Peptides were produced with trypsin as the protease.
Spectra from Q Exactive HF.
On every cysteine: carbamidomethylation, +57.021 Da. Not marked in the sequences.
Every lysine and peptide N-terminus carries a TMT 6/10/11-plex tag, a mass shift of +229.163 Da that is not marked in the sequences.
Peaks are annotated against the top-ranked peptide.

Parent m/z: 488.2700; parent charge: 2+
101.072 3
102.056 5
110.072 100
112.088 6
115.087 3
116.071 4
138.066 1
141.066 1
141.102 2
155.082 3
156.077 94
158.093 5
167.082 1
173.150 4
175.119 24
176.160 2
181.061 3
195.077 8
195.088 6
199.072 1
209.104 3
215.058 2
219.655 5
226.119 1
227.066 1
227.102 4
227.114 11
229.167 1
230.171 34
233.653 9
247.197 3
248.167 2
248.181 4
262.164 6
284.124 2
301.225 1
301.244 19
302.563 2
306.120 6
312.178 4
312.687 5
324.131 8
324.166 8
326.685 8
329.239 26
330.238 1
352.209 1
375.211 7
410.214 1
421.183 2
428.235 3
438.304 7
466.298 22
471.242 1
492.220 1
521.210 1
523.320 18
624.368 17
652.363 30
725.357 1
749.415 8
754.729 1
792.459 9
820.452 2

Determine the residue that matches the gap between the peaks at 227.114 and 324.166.
Observed 97.052, residue mass 97.053, matched to proline (P).

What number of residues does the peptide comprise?
The peptide has 7 residues.

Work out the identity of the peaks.
156.077 is y1 | 227.114 is y2 | 324.166 is y3 | 329.239 is b1 | 466.298 is b2 | 523.320 is b3 | 652.363 is b4 | 326.685 is b4^2 | 749.415 is b5 | 375.211 is b5^2 | 820.452 is b6 | 138.066 is y1-H2O | 209.104 is y2-H2O | 492.220 is y5-H2O | 301.244 is a1 | 438.304 is a2 | 624.368 is a4 | 792.459 is a6 | 195.088 is internal HG | 227.102 is internal EP | 284.124 is internal GEP | 306.120 is internal HGE-H2O | 324.131 is internal HGE | 421.183 is internal HGEP | 102.056 is E immonium | 110.072 is H immonium | 230.171 is whole tag

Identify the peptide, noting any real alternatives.
VHGEPAH
Assignment confidence: 90%
Runners-up: none found